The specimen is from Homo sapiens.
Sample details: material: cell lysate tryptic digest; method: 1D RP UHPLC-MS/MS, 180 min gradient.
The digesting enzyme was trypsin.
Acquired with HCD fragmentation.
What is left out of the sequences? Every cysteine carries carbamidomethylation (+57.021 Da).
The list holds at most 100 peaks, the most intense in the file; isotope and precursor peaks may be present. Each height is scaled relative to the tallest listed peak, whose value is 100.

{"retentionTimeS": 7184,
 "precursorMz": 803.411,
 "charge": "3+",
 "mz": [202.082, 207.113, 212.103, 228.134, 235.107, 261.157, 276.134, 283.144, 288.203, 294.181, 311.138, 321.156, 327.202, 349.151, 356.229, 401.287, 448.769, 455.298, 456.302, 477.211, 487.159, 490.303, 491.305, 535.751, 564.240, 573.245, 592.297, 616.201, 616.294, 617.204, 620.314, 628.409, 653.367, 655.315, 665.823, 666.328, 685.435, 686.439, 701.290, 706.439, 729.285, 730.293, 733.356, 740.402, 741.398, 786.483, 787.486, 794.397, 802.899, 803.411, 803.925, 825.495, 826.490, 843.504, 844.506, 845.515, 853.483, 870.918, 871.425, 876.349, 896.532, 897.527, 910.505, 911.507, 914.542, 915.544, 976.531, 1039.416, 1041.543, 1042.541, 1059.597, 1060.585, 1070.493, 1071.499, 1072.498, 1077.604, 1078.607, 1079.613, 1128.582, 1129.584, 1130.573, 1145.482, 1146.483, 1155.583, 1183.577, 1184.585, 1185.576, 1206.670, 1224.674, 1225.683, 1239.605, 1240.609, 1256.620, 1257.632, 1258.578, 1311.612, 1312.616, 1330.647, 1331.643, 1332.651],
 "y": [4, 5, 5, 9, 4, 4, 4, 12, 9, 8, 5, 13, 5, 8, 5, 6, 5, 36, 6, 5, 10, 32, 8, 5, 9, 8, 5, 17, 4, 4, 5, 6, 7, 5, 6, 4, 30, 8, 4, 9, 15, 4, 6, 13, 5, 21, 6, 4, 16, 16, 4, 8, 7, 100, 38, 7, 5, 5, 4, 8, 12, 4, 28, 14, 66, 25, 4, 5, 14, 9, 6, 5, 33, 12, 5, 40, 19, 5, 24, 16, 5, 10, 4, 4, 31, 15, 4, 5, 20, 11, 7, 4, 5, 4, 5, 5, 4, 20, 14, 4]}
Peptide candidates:
  KVQVPNCDEIFYAGTGNLLLR at M+1	90%
PTMs: only the fixed ones
Calculated mass: 2406.2366 Da
Share of listed intensity explained: 66%
Backbone bonds with an ion: 12 of 20
Taxon: Homo sapiens
Measured neutral mass: 2407.211 Da (M+1 peak)
Peak labels: 207.113: int. YA-CO | 212.103: int. PN | 228.134: int. VQ | 235.107: int. YA | 261.157: int. IF | 283.144: int. FY-CO | 288.203: y2 | 311.138: int. FY | 327.202: int. VQV | 356.229: b3 | 401.287: y3 | 448.769: y9-H2O++ | 455.298: b4 | 456.302: b4 M+1 | 487.159: int. PNCD | 535.751: b9++ | 592.297: b10++ | 616.201: int. PNCDE | 617.204: int. PNCDE M+1 | 628.409: y5 | 665.823: b11++ | 666.328: b11++ M+1 | 685.435: y6 | 686.439: y6 M+1 | 729.285: int. PNCDEI | 730.293: int. PNCDEI M+1 | 786.483: y7 | 787.486: y7 M+1 | 825.495: y8-H2O | 843.504: y8 | 844.506: y8 M+1 | 845.515: y8 M+2 | 896.532: y9-H2O | 914.542: y9 | 915.544: y9 M+1 | 1059.597: y10-H2O | 1060.585: y10-NH3 | 1070.493: b9 | 1071.499: b9 M+1 | 1072.498: b9 M+2 | 1077.604: y10 | 1078.607: y10 M+1 | 1079.613: y10 M+2 | 1155.583: a10 | 1183.577: b10 | 1184.585: b10 M+1 | 1206.670: y11-H2O | 1224.674: y11 | 1225.683: y11 M+1 | 1330.647: b11 | 1331.643: b11 M+1 | 1332.651: b11 M+2